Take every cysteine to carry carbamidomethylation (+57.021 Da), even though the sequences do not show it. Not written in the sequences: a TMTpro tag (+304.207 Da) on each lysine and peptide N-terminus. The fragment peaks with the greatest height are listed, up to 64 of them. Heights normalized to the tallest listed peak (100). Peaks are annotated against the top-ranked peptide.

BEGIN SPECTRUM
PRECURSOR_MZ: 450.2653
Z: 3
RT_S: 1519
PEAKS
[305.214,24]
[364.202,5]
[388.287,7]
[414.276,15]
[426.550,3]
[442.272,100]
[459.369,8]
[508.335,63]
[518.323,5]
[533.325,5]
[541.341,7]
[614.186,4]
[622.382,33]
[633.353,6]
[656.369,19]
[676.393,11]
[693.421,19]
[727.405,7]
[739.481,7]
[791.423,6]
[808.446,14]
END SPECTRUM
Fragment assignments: 508.335 [y2 +GK], 622.382 [y3 +N], 693.421 [y4 +A], 808.446 [y5 +D], 442.272 [b1 +H], 541.341 [b2 +V], 656.369 [b3 +D], 727.405 [b4 +A], 364.202 [b4 2+], 676.393 [y4-NH3], 791.423 [y5-NH3], 414.276 [a1], 305.214 [cleaved tag]
Best hit: HVDANGK
Match probability: 99%
Chemical formula: C46[13C]14H99N13[15N]4O17
Backbone bonds with an ion: 5 of 6
Source protein: Tumor susceptibility gene 101 protein (TSG101, Q99816)
Residues: 102-108
Protein's organism: Homo sapiens
Neutral mass: 1347.774 Da
Order not fixed by the main ion series: G6-K7

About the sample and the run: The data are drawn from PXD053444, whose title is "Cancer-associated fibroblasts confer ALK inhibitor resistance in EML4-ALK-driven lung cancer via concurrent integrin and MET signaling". The sample was prepared from Homo sapiens. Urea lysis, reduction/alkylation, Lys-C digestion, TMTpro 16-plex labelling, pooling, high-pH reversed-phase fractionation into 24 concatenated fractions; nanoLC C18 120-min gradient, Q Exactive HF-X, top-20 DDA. Recorded for this sample: run type: fraction series; extract: whole proteome (no phospho-enrichment); tmt channels: vehicle (DMSO) or ALK inhibitor (AL1), monoculture or coculture with fibroblasts, 4 replicates each; fraction: 12.